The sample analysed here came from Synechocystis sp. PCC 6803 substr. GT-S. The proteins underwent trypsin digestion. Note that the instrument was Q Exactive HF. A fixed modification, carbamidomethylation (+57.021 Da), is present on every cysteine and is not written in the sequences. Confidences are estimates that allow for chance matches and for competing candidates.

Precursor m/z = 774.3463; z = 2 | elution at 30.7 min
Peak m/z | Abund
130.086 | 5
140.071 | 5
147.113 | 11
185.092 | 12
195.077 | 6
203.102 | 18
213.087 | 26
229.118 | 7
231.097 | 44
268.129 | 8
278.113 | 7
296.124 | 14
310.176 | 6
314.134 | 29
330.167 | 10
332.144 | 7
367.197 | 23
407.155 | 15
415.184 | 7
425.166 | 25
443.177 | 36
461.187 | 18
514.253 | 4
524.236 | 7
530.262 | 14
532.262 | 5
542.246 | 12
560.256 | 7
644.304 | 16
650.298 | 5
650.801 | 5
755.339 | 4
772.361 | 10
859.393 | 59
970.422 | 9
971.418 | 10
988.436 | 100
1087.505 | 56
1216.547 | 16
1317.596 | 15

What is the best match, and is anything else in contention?
ETTEVESQNYGYK
Estimated confidence: confident, 99%
Not ruled out: nothing close

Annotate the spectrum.
130.09 is y1-NH3+ | 147.11 is y1+ | 203.10 is a2+ | 213.09 is b2-H2O+ | 229.12 is internal EV | 231.10 is b2+ | 278.11 is internal NY | 310.18 is y2+ | 314.13 is b3-H2O+ | 330.17 is internal TEV | 332.14 is b3+ | 367.20 is y3+ | 443.18 is b4-H2O+ | 461.19 is b4+ | 530.26 is y4+ | 532.26 is a5+ | 542.25 is b5-H2O+ | 560.26 is b5+ | 644.30 is y5+ | 650.30 is y11-H2O++ | 650.80 is y11-H2O++ iso1 | 755.34 is y6-NH3+ | 772.36 is y6+ | 859.39 is y7+ | 970.42 is y8-H2O+ | 971.42 is y8-NH3+ | 988.44 is y8+ | 1087.51 is y9+ | 1216.55 is y10+ | 1317.60 is y11+

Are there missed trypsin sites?
No missed sites.